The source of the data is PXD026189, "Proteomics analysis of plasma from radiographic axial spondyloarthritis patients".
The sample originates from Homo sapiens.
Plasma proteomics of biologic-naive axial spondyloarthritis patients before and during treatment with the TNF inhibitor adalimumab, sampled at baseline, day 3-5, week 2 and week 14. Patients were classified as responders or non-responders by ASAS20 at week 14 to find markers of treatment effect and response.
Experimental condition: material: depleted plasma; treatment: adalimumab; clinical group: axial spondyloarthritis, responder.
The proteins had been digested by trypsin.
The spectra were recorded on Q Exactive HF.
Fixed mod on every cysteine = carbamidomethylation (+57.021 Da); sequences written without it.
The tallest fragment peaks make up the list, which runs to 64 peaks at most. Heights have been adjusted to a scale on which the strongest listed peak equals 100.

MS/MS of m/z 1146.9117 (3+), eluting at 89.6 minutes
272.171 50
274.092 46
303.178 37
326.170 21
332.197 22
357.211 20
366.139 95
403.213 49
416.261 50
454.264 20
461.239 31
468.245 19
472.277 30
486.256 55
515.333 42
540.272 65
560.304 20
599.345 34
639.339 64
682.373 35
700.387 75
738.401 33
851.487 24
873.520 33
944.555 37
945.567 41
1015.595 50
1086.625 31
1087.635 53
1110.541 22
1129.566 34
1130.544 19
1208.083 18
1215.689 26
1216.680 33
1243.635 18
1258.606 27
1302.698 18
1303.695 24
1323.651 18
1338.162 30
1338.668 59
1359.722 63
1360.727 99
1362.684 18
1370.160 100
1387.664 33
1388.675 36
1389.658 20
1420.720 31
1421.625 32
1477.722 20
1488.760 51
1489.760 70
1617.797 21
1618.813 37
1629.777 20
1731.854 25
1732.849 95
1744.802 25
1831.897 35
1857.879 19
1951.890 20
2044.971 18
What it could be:
* VEKELTPEVLQEWLDELEEMM(+15.99)LVVHMPR (uncertain, 50%)
* VEKELTPEVLQEWLDELEEM(+15.99)MLVVHMPR (outside chance, 35%)
From protein: Antithrombin-III (SERPINC1, P01008)
Location: 327-354
Precursor neutral mass: 3437.713 Da
Peaks accounted for for the leading candidate: y2+ = 272.171, internal PEV = 326.170, b3+ = 357.211, y3+ = 403.213, b4-H2O+ = 468.245, internal KELT = 472.277, b4+ = 486.256, y4+ = 540.272, b5+ = 599.345, y5+ = 639.339, b6-H2O+ = 682.373, b6+ = 700.387, y6+ = 738.401, y7+ = 851.487, y9+ = 1129.566, y10+ = 1258.606, y11-CH4SO+ = 1323.651, y22-CH4SO++ = 1338.162, y22-CH4SO++ isotope = 1338.668, y22++ = 1370.160, y11+ = 1387.664, y11+ isotope = 1388.675, y13+ = 1629.777, y14+ = 1744.802, y15+ = 1857.879